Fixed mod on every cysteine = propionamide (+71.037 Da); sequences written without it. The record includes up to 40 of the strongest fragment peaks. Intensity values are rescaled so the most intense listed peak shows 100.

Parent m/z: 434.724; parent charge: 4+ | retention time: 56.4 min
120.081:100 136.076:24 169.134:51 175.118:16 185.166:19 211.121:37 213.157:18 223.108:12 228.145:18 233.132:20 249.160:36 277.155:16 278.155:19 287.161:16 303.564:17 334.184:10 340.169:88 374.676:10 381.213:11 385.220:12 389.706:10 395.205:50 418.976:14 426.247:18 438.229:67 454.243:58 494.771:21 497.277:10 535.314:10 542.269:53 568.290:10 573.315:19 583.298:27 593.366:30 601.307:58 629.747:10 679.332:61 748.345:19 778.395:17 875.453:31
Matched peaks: y1+ +R at 175.118, y3+ +YG at 395.205, y4+ +F at 542.269, y5+ +H at 679.332, y5++ at 340.169, y6+ +V at 778.395, y6++ at 389.706, y7+ +P at 875.453, y7++ at 438.229, y8++ +L at 494.771, y9++ +M[Oxidation] at 568.290, b2+ +AR at 228.145, b4+ +PE at 454.243, b5+ +F at 601.307, b6+ +M[Oxidation] at 748.345, b6++ at 374.676, b2-NH3+ at 211.121, b5-H2O+ at 583.298, a4+ at 426.247, a5+ at 573.315, imm F at 120.081, imm Y at 136.076
Proposed peptide: ARPEFM[Oxidation]LPVHFYGR (confidence 0.99)
PTMs: oxidation on M6; Chemical formula: C81H118N22O19S; Calculated mass: 1734.8664 Da; Share of listed intensity explained: 71%; Bond coverage: 10 of 13; Protein match: Glycogen phosphorylase, liver form (PYGL, Q0VCM4); Order not shown by the fragments: A1-R2, P3-E4, Y12-G13

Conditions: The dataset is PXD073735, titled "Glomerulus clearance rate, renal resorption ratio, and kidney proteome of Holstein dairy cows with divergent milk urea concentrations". The analysed material came from Bos taurus. Sample details: strain: German Holstein; material: kidney cortex and medulla; medium: total mixed ration, 15% crude protein. Proteins were digested with trypsin. The instrument in this experiment was Q Exactive HF.